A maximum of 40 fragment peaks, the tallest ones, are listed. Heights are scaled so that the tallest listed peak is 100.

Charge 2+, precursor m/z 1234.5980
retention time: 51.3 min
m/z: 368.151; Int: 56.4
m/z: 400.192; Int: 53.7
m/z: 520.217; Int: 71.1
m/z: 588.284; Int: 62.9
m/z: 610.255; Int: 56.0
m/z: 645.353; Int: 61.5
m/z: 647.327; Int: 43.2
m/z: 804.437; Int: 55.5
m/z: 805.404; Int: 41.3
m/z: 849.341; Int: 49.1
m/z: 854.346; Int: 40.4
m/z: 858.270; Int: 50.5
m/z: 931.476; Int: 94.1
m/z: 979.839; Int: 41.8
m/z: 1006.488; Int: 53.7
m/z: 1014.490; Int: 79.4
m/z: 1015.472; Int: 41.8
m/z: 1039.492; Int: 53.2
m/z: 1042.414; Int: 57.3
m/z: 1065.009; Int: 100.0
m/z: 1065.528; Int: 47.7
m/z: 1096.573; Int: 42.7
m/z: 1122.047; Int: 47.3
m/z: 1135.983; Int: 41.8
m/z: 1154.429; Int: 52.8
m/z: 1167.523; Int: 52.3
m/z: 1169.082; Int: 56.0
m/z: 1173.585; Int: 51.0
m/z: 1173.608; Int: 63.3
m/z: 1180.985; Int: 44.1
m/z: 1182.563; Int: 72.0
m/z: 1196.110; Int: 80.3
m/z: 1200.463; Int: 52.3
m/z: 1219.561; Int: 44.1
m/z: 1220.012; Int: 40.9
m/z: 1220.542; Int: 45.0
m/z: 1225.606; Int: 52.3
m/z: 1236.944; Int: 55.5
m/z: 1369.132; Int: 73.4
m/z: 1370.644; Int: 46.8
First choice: AAAQGPEGDIQEQELQSEELGLR (prob. 60%)
Precursor neutral mass: 2467.181 Da
Fragment matches: y8 = 931.48, b12 = 1167.52, y10 = 1173.61, precursor-H2O++ = 1225.61

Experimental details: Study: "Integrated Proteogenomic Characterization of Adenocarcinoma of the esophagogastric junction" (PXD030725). Biological source: Homo sapiens. Sample details: material: esophagogastric junction tissue. Proteins were cut into peptides with trypsin. The spectra were recorded on autoflex.